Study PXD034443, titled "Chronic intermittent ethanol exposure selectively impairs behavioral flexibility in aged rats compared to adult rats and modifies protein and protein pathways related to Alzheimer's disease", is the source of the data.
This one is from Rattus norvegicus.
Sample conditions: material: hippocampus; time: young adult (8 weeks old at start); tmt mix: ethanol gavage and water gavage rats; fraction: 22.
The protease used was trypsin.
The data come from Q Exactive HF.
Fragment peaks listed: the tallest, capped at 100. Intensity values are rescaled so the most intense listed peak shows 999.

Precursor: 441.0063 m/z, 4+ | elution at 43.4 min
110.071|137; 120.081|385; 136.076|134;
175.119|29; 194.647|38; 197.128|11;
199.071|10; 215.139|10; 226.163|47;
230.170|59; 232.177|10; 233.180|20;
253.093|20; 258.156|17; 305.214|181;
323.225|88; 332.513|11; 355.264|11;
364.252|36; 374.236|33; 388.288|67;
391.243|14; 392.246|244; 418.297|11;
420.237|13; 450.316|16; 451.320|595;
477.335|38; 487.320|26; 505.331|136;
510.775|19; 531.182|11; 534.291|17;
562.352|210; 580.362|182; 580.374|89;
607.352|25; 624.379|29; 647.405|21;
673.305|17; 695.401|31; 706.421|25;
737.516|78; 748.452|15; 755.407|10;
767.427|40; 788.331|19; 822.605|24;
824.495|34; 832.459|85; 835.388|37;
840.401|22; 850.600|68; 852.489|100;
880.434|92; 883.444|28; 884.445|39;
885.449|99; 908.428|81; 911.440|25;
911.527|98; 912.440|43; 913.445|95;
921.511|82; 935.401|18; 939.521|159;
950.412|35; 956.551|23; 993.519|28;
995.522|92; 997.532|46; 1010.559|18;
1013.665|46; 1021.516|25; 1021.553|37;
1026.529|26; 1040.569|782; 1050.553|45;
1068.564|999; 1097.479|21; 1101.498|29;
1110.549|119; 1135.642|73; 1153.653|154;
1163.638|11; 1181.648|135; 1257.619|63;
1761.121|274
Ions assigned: 136.076 -> imm(Y) | 226.163 -> y1^2 | 305.214 -> whole tag | 451.320 -> y1 | 510.775 -> y6-18^2 | 562.352 -> y2-18 | 580.362 -> y2 | 607.352 -> b2-17 | 624.379 -> b2 | 706.421 -> b3-17 | 824.495 -> a4 | 852.489 -> b4 | 911.527 -> a5 | 921.511 -> b5-18 | 939.521 -> b5 | 1040.569 -> a6 | 1050.553 -> b6-18 | 1068.564 -> b6 | 1153.653 -> a7 | 1163.638 -> b7-18 | 1181.648 -> b7
ID: [+304.2071]-YRVESELEK[+304.2071]
Chance of being right: 0.99
Modified residues: a TMTpro tag on the N-terminus and a TMTpro tag on K9; Chemical formula: C66[13C]14H131N15[15N]4O24; Calculated monoisotopic mass: 1759.9965 Da; Mass error: -0.3 ppm; Share of listed intensity explained: 53%; Protein: IQ motif and Sec7 domain ArfGEF 2 (Iqsec2, A0A8I6GKX8); Position in protein: 1089-1097; Protein's organism: Rattus norvegicus; Measured neutral mass: 1759.996 Da; Residues whose order the peaks leave open: Y1-R2, V3-E4